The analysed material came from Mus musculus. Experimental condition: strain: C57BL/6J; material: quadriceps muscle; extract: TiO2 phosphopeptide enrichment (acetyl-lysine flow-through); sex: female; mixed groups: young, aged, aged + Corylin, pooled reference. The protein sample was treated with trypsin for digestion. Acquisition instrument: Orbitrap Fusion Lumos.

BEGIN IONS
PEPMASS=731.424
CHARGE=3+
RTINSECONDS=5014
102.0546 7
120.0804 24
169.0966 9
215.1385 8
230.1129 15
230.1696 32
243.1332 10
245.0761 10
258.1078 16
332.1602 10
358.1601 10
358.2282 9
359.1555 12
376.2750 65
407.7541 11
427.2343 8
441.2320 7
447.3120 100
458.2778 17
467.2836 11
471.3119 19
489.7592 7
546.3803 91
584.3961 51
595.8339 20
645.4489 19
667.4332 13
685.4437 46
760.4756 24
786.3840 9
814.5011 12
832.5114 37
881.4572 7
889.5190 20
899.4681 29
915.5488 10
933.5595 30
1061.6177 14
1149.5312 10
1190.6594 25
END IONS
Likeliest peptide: [TMT6plex]-QLITFTQELQ[Deamidated]DVVAK[TMT6plex]
How sure: 0.95
Other possibilities: nothing close
PTMs: a TMT 6/10/11-plex tag on the N-terminus, deamidation on Q10 and a TMT 6/10/11-plex tag on K15; Molecular formula: C94[13C]8H168N20[15N]2O30; Intensity explained: 82%; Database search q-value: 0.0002; Source protein: Titin (Ttn, A2ASS6); Observed mass: 2191.250 Da
Ion assignments: 102.0546 imm(E), 120.0804 imm(F), 215.1385 internal IT, 230.1129 internal TQ, 230.1696 whole tag, 243.1332 internal EL, 245.0761 internal Q[Deamidated]D, 258.1078 internal QE, 358.1601 internal LQ[Deamidated]D, 358.2282 b1, 359.1555 internal TQE, 376.2750 y1, 447.3120 y2, 471.3119 b2, 546.3803 y3, 584.3961 b3, 645.4489 y4, 667.4332 b4-H2O, 685.4437 b4, 760.4756 y5, 814.5011 b5-H2O, 832.5114 b5, 889.5190 y6, 915.5488 b6-H2O, 933.5595 b6, 1061.6177 b7, 1190.6594 b8